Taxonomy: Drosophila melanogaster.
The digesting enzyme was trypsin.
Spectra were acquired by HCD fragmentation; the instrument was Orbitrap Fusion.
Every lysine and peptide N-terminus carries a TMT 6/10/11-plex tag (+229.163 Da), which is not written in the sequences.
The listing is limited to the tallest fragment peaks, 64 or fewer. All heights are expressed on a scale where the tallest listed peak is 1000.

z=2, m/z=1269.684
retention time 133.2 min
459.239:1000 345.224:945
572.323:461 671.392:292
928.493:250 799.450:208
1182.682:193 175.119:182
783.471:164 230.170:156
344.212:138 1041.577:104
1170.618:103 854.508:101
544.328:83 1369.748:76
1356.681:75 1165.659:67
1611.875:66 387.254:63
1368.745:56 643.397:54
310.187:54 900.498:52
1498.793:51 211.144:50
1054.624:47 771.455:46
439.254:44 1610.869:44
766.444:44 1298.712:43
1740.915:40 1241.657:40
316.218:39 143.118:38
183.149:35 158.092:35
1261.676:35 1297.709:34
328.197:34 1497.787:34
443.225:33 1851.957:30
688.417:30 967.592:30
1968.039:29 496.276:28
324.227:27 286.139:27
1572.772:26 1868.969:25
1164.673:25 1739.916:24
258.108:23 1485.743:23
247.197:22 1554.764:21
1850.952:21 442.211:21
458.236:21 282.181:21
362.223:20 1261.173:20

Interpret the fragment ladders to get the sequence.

Converting the precursor at m/z 1269.684 (2+) to neutral mass gives 2537.353 Da.

y ions: C-terminus first, starting mass water plus a proton (19.018):
y1 175.119: +156.101 = R
y3 345.224: +170.105 = possibly A + V, or G + L/I
y(n) 783.471: +438.247 = residues left unassigned
y(n) 854.508: +71.037 = A
y(n) 967.592: +113.084 = L/I
y(n) 1054.624: +87.032 = S
y(n) 1182.682: +128.058 = Q
y(n) 1297.709: +115.027 = D
y(n) 1368.745: +71.036 = A
y(n) 1497.787: +129.042 = E
y(n) 1610.869: +113.082 = L/I
y(n) 1739.916: +129.047 = E
Between the last y ion and the whole peptide (MH+): 798.44 = residues left unassigned

b series read N-terminus first; origin at a proton (1.007):
b1 344.212: +343.205 = N with the terminal +229.16
b2 459.239: +115.027 = D
b3 572.323: +113.084 = L/I
b4 671.392: +99.069 = V
b5 799.450: +128.058 = Q
b6 928.493: +129.043 = E
b7 1041.577: +113.084 = L/I
b8 1170.618: +129.041 = E
b9 1241.657: +71.039 = A
b10 1356.681: +115.024 = D

That gives NDLVQELEADQSLA<gap 438.247><gap 170.105>R; these steps do not settle the rest. I and L are not distinguished.

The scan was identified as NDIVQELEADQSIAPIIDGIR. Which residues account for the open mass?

438.247 Da is PIID, whose residues add up to 438.248.
170.105 Da is GI, whose residues add up to 170.106.
Calculated mass 2537.354 Da; observed 2537.353 Da.

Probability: 99%
Marked peaks: 175.119 = y1, 345.224 = y3, 783.471 = y7, 854.508 = y8, 967.592 = y9, 1054.624 = y10, 1182.682 = y11, 1297.709 = y12, 1368.745 = y13, 1497.787 = y14, 1610.869 = y15, 1739.916 = y16, 344.212 = b1, 459.239 = b2, 572.323 = b3, 671.392 = b4, 799.450 = b5, 928.493 = b6, 1041.577 = b7, 1170.618 = b8, 1241.657 = b9, 1356.681 = b10, 158.092 = y1-NH3, 328.197 = y3-NH3, 443.225 = y4-NH3, 766.444 = y7-NH3, 1164.673 = y11-H2O, 1165.659 = y11-NH3, 1850.952 = y17-NH3, 442.211 = b2-NH3, 316.218 = a1, 544.328 = a3, 643.397 = a4, 771.455 = a5, 900.498 = a6, 1261.173 = prec-NH3++, 183.149 = PI-CO internal, 211.144 = PI internal, 258.108 = QE internal, 282.181 = IAP internal, 286.139 = IDG internal, 324.227 = PII internal, 439.254 = PIID internal, 496.276 = PIIDG internal, 230.170 = cleaved tag, 1261.676 = prec-NH3++ M+1, 1298.712 = y12 M+1, 1369.748 = y13 M+1, 1498.793 = y14 M+1, 1611.875 = y15 M+1, 1740.915 = y16 M+1, 1851.957 = y17-NH3 M+1